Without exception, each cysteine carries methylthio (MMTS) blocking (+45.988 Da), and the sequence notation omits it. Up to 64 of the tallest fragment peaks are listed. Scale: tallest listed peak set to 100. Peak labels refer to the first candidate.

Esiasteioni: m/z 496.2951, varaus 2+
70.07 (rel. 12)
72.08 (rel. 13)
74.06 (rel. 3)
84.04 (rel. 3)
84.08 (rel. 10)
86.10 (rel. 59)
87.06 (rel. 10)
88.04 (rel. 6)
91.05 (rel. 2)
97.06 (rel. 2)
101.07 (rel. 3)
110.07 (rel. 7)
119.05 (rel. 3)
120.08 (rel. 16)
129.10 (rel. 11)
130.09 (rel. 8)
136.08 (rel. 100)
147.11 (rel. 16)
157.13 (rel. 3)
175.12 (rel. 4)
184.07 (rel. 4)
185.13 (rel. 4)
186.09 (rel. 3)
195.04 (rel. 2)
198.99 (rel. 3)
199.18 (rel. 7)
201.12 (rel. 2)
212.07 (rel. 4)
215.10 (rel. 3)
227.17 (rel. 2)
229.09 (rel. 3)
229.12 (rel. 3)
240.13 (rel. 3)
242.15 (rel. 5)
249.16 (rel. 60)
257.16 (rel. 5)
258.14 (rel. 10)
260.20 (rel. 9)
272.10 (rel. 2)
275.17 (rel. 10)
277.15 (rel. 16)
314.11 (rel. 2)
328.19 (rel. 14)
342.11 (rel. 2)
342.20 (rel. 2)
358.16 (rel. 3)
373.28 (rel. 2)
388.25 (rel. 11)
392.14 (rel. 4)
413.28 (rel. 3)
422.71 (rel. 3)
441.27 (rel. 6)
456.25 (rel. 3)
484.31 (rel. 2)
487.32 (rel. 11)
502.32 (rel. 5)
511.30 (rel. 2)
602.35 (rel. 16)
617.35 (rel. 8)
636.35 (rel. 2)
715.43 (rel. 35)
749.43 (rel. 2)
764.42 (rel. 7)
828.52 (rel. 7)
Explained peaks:
* 147.11 = y1 +K
* 275.17 = y2 +Q
* 388.25 = y3 +L
* 487.32 = y4 +V
* 602.35 = y5 +D
* 715.43 = y6 +I
* 828.52 = y7 +L
* 277.15 = b2 +YL
* 129.10 = y1-H2O
* 130.09 = y1-NH3
* 257.16 = y2-H2O
* 258.14 = y2-NH3
* 249.16 = a2
* 199.18 = int(LI-CO)
* 201.12 = int(ID-CO)
* 215.10 = int(DV)
* 227.17 = int(LI)
* 229.12 = int(ID)
* 242.15 = int(LQ)
* 328.19 = int(IDV)
* 342.20 = int(LID)
* 441.27 = int(LIDV)
* 456.25 = int(DVLQ)
* 72.08 = Imm-V
* 84.04 = Imm-Q-NH3
* 84.08 = Imm-K-NH3
* 86.10 = Imm-L/I
* 88.04 = Imm-D
* 101.07 = Imm-Q
* 136.08 = Imm-Y
Candidate peptides:
* YLIDVLQK: 99%
PTMs: none | Chemical formula: C47H78N10O13 | Theoretical neutral mass: 990.5750 Da | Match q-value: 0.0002 | Source protein: Methylthioribose-1-phosphate isomerase (MRI1, Q06489) | Location: 161-168 | Organism: Saccharomyces cerevisiae | Order not shown by the fragments: none

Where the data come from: Organism of origin: Saccharomyces cerevisiae. Experimental condition: material: whole cell lysate, affinity pulldown eluate; medium: YPD; time: mid-exponential phase. The peptides result from digestion with trypsin. Instrument | Q Exactive.